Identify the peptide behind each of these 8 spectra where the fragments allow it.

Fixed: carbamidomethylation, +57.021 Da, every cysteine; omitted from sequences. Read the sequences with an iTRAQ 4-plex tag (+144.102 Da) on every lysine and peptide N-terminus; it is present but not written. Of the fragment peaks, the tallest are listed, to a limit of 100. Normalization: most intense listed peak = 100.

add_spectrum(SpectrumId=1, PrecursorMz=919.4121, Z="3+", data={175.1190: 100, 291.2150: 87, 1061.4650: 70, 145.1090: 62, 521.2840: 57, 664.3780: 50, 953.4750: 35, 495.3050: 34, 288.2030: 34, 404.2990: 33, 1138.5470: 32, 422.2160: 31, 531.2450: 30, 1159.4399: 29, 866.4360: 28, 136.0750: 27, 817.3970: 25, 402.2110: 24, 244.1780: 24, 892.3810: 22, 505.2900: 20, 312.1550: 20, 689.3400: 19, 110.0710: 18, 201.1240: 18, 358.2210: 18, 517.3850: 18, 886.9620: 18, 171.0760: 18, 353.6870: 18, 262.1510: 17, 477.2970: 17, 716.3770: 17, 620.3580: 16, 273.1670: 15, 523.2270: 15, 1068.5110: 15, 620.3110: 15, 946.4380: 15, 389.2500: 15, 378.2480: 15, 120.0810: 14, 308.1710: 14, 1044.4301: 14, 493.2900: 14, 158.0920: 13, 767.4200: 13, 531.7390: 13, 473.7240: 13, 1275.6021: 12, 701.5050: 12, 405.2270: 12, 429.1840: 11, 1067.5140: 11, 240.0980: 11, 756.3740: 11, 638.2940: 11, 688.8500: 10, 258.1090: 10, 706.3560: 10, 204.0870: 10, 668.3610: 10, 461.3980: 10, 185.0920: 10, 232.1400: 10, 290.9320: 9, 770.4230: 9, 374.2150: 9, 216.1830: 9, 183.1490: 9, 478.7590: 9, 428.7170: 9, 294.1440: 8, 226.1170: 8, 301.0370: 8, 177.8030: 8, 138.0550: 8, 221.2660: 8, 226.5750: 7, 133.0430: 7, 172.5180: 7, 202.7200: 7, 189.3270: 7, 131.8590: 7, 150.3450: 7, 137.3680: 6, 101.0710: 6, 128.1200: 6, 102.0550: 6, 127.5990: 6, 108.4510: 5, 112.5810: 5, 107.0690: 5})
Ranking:
  ERAGMQEDGTCYPQNANMDVGLR (long shot, 30%)
Precursor neutral mass: 2755.214 Da
Peak annotations: 101.0710 (imm. Q) | 102.0550 (imm. E) | 136.0750 (imm. Y) | 145.1090 (intact tag) | 158.0920 (y1-NH3) | 175.1190 (y1) | 288.2030 (y2) | 473.7240 (b7²⁺) | 531.2450 (b8²⁺) | 689.3400 (b5) | 817.3970 (b6) | 946.4380 (b7) | 1044.4301 (b8-NH3) | 1061.4650 (b8)

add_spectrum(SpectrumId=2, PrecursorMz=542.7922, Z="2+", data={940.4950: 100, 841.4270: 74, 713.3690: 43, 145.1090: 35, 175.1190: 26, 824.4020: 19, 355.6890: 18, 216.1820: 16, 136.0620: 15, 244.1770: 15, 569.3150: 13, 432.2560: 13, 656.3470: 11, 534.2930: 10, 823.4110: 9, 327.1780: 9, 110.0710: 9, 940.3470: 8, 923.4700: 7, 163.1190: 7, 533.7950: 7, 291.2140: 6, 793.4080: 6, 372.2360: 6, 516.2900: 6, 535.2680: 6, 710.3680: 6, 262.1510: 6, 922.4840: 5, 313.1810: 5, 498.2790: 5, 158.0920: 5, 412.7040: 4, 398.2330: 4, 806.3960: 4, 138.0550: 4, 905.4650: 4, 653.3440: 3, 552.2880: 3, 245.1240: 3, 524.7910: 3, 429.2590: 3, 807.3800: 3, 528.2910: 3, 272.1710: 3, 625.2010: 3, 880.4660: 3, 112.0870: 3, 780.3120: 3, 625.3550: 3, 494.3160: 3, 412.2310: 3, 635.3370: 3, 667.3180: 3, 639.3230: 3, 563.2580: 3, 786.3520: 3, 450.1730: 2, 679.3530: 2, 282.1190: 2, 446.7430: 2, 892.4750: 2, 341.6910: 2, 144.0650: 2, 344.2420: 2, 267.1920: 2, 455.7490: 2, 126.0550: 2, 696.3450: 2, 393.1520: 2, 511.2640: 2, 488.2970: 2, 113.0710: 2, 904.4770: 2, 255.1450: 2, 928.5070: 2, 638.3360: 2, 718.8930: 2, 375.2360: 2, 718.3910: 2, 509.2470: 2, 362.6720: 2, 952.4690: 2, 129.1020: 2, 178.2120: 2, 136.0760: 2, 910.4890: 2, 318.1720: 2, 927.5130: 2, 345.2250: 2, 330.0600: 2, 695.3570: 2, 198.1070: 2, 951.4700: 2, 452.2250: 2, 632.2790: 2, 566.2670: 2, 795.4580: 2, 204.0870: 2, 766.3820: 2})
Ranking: not identified
Precursor neutral mass: 1083.570 Da

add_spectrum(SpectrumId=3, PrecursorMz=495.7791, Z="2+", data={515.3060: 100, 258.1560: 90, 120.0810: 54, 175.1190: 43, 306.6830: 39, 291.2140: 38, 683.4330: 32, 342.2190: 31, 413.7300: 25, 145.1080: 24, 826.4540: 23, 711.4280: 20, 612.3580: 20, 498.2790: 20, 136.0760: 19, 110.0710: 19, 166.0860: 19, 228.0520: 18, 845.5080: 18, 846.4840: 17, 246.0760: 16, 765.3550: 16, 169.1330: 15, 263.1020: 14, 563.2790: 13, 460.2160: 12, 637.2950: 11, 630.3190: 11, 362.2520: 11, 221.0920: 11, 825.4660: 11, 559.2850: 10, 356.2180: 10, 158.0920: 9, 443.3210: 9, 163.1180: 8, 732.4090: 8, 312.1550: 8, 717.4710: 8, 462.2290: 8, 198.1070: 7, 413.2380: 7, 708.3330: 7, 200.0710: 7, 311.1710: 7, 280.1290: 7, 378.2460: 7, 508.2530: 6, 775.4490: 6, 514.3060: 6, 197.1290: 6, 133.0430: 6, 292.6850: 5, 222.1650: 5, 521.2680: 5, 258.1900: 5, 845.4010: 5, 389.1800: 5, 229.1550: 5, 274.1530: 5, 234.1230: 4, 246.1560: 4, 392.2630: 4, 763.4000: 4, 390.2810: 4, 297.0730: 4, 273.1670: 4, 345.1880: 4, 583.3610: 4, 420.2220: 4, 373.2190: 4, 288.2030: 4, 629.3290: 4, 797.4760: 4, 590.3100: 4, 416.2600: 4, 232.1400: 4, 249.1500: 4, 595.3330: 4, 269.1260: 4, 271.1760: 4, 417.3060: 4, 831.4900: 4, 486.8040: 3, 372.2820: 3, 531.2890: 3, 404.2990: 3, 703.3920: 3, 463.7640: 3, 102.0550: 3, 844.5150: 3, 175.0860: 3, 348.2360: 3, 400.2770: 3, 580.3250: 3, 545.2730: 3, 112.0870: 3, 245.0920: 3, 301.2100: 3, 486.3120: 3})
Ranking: no confident match
Precursor neutral mass: 989.544 Da

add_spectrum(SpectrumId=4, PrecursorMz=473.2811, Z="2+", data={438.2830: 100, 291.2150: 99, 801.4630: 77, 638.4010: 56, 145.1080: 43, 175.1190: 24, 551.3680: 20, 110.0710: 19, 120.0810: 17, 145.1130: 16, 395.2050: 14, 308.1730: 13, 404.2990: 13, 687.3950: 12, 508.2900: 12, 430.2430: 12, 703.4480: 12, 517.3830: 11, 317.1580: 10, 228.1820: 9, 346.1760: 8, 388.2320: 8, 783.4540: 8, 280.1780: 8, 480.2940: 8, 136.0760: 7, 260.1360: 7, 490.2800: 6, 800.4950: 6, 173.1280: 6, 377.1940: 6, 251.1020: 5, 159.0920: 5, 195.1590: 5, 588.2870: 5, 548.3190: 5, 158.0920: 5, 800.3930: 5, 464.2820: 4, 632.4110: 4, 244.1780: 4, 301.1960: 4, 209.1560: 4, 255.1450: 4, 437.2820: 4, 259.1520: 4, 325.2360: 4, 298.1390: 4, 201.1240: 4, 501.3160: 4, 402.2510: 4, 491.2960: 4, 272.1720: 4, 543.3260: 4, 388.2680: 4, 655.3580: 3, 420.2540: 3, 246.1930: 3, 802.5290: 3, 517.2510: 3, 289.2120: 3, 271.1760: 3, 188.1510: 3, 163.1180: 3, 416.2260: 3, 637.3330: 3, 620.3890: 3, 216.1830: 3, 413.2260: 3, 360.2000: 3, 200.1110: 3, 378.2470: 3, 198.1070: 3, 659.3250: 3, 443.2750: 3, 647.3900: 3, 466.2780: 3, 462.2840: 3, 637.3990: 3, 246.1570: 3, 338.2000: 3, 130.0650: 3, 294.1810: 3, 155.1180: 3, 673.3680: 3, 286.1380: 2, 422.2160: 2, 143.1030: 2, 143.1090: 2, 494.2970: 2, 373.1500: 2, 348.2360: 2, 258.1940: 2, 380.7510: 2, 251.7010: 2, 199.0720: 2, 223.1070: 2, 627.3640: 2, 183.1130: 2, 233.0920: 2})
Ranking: no reliable match
Precursor neutral mass: 944.548 Da

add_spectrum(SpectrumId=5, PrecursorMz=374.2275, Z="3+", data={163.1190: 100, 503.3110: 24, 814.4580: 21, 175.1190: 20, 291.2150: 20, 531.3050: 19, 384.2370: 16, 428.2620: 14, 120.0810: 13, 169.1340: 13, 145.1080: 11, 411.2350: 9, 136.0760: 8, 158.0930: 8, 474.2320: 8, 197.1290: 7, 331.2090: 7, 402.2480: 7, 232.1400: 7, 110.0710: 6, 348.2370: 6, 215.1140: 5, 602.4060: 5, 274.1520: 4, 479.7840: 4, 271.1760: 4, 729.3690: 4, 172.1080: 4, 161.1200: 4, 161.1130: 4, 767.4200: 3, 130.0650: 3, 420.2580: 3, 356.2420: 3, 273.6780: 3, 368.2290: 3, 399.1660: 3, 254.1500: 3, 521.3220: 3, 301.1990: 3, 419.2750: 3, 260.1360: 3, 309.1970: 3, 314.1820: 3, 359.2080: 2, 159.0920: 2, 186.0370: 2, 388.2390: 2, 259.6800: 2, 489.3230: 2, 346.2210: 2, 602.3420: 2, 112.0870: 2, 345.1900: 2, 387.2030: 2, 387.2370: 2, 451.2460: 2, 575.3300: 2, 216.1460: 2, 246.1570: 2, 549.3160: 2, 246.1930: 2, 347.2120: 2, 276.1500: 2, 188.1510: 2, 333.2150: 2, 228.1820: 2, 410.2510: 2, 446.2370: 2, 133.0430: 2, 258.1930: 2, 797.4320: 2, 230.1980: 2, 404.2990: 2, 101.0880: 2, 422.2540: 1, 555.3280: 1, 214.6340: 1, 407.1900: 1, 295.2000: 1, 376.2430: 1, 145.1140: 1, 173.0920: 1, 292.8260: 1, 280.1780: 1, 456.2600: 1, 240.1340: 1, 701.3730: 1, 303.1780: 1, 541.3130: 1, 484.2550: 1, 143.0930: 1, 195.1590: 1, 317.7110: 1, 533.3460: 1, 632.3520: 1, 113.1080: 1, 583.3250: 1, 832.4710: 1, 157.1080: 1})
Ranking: no confident match
Precursor neutral mass: 1119.661 Da

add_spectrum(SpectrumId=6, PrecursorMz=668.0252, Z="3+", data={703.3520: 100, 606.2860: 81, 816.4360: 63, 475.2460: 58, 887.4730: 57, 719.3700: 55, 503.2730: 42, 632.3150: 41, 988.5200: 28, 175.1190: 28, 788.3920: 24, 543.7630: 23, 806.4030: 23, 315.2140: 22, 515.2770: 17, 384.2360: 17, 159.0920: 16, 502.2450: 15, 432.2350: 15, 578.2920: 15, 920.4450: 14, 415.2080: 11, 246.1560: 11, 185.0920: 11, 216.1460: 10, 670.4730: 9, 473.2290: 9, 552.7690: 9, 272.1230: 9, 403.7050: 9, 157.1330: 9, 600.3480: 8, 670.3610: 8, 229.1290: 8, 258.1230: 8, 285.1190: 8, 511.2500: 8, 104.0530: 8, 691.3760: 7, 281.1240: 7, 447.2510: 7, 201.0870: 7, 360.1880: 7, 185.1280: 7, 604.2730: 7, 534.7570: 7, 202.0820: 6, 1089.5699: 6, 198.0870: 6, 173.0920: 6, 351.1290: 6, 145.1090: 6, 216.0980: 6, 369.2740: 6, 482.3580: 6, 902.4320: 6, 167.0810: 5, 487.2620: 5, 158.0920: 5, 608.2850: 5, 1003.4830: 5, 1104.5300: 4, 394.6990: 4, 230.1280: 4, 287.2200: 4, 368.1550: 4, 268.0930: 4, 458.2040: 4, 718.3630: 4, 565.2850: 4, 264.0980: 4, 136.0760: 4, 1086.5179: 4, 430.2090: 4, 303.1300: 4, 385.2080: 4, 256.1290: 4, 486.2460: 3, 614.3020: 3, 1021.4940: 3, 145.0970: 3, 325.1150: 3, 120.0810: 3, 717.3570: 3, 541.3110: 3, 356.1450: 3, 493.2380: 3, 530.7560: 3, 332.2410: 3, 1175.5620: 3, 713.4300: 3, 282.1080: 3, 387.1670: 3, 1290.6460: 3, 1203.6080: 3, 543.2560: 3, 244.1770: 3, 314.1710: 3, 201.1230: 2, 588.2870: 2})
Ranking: unidentified
Precursor neutral mass: 2001.054 Da

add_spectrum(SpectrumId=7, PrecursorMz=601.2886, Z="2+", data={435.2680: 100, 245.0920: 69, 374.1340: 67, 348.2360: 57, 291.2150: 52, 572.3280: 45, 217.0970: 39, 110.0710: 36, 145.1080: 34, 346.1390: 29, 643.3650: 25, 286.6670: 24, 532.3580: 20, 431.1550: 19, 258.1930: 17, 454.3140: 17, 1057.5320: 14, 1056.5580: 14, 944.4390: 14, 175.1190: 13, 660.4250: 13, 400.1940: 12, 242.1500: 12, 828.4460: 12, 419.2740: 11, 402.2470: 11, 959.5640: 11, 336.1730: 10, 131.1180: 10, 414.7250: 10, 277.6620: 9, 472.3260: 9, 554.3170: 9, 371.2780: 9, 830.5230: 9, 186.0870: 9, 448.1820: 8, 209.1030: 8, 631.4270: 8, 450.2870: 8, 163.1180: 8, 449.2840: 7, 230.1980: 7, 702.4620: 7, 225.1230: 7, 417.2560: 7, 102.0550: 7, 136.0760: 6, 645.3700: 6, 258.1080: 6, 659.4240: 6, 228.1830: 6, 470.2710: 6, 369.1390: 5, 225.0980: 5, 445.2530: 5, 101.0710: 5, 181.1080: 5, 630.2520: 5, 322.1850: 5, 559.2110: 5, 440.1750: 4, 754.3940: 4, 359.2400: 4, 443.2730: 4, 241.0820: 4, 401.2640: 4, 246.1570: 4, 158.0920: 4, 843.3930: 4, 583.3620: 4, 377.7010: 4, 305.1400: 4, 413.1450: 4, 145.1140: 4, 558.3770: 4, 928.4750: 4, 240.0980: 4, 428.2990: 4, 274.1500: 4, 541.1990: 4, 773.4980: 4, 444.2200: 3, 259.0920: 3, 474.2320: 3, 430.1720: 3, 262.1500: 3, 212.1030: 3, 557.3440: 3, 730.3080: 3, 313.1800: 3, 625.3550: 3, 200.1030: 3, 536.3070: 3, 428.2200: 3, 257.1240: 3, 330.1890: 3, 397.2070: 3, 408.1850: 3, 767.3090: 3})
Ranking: no peptide assigned
Precursor neutral mass: 1200.563 Da

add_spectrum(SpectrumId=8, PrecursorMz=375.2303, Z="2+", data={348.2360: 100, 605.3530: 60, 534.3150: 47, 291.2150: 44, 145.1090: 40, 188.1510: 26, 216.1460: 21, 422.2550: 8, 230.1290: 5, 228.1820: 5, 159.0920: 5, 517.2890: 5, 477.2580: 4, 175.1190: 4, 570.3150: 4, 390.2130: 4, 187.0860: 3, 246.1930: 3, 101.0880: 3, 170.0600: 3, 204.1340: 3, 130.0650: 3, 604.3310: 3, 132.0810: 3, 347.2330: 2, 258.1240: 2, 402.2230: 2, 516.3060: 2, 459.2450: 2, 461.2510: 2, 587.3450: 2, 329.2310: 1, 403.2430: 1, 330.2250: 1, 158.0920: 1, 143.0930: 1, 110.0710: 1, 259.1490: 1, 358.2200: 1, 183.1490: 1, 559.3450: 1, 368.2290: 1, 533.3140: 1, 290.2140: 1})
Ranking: unknown
Precursor neutral mass: 748.446 Da

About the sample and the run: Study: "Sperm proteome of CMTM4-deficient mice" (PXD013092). The sample derives from Mus musculus. Sample conditions: material: sperm; itraq mix: Cmtm4 knockout and wild type. Peptides were produced with trypsin as the protease. Instrument for these spectra: Q Exactive.